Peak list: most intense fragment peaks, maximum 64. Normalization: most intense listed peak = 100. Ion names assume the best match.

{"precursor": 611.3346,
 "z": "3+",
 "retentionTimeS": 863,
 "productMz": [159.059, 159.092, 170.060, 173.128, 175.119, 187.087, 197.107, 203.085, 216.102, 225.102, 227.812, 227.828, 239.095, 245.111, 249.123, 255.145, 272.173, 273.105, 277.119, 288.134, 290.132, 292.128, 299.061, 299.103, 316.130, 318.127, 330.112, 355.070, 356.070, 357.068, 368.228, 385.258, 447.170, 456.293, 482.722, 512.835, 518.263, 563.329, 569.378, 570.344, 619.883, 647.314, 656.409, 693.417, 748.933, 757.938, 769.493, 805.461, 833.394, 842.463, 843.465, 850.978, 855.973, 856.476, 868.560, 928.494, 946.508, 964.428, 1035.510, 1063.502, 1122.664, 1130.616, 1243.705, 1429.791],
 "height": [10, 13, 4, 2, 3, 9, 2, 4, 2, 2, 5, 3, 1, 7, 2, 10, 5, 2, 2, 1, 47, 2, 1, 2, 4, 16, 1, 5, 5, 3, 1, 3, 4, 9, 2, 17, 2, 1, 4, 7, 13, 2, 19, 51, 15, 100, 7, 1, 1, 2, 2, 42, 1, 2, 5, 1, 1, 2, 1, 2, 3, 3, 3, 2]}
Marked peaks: 175.119 [y1], 272.173 [y2], 385.258 [y3], 456.293 [y4], 569.378 [y5], 656.409 [y6], 769.493 [y7], 868.560 [y8], 512.835 [y9 2+], 570.344 [y10 2+], 619.883 [y11 2+], 693.417 [y12 2+], 757.938 [y13 2+], 850.978 [y14 2+], 318.127 [b2], 447.170 [b3], 964.428 [b7], 482.722 [b7 2+], 1063.502 [b8], 255.145 [y2-NH3], 368.228 [y3-NH3], 1122.664 [y10-NH3], 748.933 [y13-H2O 2+], 842.463 [y14-NH3 2+], 290.132 [a2], 1035.510 [a8], 249.123 [int(EF-CO)], 277.119 [int(EF)], 288.134 [int(WE-CO)], 316.130 [int(WE)], 159.092 [Imm-W]
Possible sequences:
#1 MWEFVDRVISLALPR, 0.99
Mods: none; Molecular formula: C85H134N22O21S; Explained intensity: 81%

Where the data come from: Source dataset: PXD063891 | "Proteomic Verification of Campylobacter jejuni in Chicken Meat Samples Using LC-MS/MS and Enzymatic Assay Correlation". Sample details: material: bacterial colonies isolated from retail chicken meat; medium: selective agar, microaerobic, 37 °C; extract: whole-cell lysate, in-gel trypsin digest. Peptides were generated by digestion with trypsin. The instrument in this experiment was Orbitrap Exploris 240.